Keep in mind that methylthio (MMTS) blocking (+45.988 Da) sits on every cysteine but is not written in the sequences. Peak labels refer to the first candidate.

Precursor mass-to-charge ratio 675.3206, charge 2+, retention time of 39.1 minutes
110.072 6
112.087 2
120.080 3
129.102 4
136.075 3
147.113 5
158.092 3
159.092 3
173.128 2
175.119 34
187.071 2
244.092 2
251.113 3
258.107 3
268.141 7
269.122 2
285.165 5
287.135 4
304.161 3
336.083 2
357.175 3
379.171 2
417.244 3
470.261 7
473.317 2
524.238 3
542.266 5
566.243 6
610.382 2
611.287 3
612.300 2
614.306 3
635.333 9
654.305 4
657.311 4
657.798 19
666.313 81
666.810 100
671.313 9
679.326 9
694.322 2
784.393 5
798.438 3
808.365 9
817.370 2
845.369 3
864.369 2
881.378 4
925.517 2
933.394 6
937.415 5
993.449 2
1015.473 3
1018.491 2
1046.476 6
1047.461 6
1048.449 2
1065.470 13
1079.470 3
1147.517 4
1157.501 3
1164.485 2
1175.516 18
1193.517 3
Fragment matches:
112.087: imm. R-NH3
158.092: y1-NH3
175.119: y1
258.107: internal QE
268.141: b2-NH3
285.165: b2
287.135: y2-NH3
304.161: y2
417.244: y3
524.238: y8-H2O++
542.266: b4
566.243: y4
611.287: y9++
666.313: parent-H2O++
666.810: parent-NH3++
671.313: b5
679.326: y5
784.393: b6
808.365: y6
933.394: b7
937.415: y7
1046.476: b8
1047.461: y8-H2O
1048.449: y8-NH3
1065.470: y8
1147.517: a9
1157.501: b9-H2O
1175.516: b9
Suggested sequence: QRQEELCLER [very high]
Modifications: only the fixed ones | Elemental formula: C53H92N18O19S2 | Monoisotopic mass: 1348.6228 Da | Precursor mass error: +2.9 ppm | Explained intensity: 74% | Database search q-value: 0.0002 | Protein match: Retinol-binding protein 4 (Rbp4, P04916) | Position in protein: 172-181 | Observed mass: 1348.627 Da

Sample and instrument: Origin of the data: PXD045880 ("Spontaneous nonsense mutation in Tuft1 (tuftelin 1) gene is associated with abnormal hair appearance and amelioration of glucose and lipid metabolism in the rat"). Taxon: Rattus norvegicus. Experimental condition: strain: BXH6 recombinant inbred; material: liver; genotype: Tuft1 nonsense mutant. The enzyme used for digestion was trypsin. Mass spectrometer Orbitrap Exploris 480, fragmentation HCD.